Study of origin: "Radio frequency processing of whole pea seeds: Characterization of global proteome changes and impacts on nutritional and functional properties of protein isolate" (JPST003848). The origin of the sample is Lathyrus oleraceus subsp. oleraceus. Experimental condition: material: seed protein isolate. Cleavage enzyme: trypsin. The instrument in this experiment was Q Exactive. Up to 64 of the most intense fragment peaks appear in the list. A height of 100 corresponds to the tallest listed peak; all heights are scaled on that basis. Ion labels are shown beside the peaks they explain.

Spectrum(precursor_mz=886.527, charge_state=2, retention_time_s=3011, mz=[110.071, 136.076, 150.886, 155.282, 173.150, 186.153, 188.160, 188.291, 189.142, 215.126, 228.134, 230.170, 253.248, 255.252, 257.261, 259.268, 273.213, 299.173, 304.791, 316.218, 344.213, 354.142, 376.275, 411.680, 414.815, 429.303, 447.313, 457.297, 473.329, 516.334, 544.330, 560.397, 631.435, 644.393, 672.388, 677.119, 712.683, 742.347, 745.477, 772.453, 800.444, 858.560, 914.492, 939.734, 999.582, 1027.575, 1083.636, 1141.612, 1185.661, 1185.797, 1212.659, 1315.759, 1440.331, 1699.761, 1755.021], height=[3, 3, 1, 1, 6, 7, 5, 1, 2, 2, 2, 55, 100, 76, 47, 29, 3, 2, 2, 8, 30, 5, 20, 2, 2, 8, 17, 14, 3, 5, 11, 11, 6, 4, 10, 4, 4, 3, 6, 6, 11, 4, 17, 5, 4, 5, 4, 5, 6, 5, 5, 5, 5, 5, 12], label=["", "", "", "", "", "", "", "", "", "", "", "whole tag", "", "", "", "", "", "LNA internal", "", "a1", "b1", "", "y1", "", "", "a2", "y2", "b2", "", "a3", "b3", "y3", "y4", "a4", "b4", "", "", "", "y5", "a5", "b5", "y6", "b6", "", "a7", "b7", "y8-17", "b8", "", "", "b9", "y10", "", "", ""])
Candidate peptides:
#1 [+229.1629]-NLSQQNLNALAK[+229.1629] (confidence 99%)
Calculated monoisotopic mass: 1771.0358 Da; Matched intensity: 44%; Backbone bonds with an ion: 11 of 11; Protein match: transketolase (KIW84_076434, A0A9D4VXU0); Position in protein: 432-443; Organism: Pisum sativum